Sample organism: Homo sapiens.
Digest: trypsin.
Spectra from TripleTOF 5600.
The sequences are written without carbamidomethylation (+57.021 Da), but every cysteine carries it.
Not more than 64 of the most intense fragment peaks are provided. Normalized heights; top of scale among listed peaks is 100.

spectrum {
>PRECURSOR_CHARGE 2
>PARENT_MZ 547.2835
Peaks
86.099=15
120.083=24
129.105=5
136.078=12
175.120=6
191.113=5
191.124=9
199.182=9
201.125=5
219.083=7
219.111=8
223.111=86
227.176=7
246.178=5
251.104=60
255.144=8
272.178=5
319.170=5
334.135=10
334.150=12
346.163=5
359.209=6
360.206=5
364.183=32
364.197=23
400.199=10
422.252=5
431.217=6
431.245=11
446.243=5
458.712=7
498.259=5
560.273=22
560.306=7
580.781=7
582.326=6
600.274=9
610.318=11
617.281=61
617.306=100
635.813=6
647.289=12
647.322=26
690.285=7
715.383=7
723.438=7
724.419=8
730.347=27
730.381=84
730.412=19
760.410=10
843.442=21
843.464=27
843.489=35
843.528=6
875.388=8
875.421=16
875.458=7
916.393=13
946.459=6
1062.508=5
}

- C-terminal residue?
  Arginine [R].

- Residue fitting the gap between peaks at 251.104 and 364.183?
  A gap of 113.079 fits leucine or isoleucine (L/I), residue mass 113.084.

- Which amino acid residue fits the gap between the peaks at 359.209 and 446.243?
  The residue matching the gap of 87.034 is serine (S), residue mass 87.032.

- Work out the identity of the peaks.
  86.099 is imm(L/I), 136.078 is imm(Y), 175.120 is y1, 199.182 is LL-CO internal, 223.111 is a2, 227.176 is LL internal, 251.104 is b2, 255.144 is y2-NH3, 359.209 is y3, 364.183 is b3, 446.243 is y4, 560.273 is y5, 600.274 is y6-NH3, 617.306 is y6, 730.381 is y7, 843.464 is y8

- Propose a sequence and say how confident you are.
  SYLLGNSSPR
Confidence: very strong

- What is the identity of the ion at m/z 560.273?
  Ion y5 is the peak at m/z 560.273: the last 5 residues (NSSPR), charge 1+.

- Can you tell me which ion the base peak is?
  m/z 617.306 represents y6, namely the last 6 residues (GNSSPR), charge 1+.

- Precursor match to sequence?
  The error is -3.6 ppm, given a calculated m/z of 547.2855.

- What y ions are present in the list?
  y1, y3, y4, y5, y6, y7 and y8.